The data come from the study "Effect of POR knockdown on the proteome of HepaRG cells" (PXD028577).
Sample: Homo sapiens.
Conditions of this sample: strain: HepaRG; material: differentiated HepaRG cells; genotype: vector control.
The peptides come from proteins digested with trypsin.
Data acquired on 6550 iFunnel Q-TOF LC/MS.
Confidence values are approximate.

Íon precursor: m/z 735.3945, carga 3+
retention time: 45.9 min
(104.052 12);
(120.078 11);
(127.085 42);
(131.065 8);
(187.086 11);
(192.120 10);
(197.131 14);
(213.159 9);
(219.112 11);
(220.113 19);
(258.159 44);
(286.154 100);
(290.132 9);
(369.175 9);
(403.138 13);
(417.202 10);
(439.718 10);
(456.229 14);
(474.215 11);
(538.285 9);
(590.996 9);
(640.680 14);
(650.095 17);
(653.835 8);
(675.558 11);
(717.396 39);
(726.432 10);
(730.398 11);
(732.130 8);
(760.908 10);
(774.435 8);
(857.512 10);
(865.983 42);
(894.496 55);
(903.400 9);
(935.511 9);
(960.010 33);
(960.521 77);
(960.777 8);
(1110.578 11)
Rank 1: VWMGPISPLLSLC[Carbamidomethyl]HPDIIR - 0.90
Molecular formula: C101H162N26O25S2
Calculated monoisotopic mass: 2203.1646 Da
Mass error: -1.3 ppm
Organism: Homo sapiens
Fragment ions: [(1110.578, "y9"), (717.396, "y12^2"), (760.908, "y13^2"), (865.983, "y15^2"), (894.496, "y16^2"), (960.010, "y17^2"), (286.154, "b2"), (474.215, "b4"), (258.159, "a2"), (104.052, "immonium M")]